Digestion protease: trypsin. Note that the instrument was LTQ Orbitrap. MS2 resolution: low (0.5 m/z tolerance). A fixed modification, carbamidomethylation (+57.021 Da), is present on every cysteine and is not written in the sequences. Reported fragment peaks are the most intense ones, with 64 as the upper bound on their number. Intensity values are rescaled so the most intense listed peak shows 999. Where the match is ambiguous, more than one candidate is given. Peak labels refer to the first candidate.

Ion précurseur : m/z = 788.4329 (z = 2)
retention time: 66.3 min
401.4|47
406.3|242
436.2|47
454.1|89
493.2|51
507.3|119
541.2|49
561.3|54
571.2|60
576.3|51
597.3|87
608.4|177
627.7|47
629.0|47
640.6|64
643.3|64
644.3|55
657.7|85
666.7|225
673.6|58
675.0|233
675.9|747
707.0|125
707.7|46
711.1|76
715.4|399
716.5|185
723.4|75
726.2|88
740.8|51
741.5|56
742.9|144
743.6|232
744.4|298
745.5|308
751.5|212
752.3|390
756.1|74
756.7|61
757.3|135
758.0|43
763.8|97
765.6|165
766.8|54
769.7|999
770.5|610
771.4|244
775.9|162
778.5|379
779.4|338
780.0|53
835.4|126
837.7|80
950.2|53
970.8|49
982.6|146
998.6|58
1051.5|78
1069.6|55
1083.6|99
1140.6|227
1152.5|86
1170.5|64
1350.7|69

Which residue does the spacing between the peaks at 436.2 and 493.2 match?
Gap 57.0: glycine (G), residue mass 57.0.

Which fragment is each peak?
y(3) +PQR(+6.02) at 406.3 | y(4) +T at 507.3 | y(5) +T at 608.4 | y(7) +QV at 835.4 | y(8) +F at 982.6 | y(9) +T at 1083.6 | y(10) +G at 1140.6 | y(12) +PL at 1350.7 | y(12)^2+ at 675.9 | b(5) at 436.2 | b(6) +G at 493.2 | b(8) +TF at 741.5 | b(11) +QVT at 1069.6 | b(12) +T at 1170.5 | b(7)-H2O at 576.3 | b(8)-H2O at 723.4 | b(11)-H2O at 1051.5

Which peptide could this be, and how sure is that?
GPAPLGTFQVTTPQR(+6.02)
Match probability: 99%

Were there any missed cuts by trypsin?
It has none.

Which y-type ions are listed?
y3, y4, y5, y7, y8, y9, y10 and y12.

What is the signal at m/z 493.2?
m/z 493.2 corresponds to b(6), i.e. the first 6 residues (GPAPLG), charge 1+.

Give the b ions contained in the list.
b5, b6, b8, b11 and b12.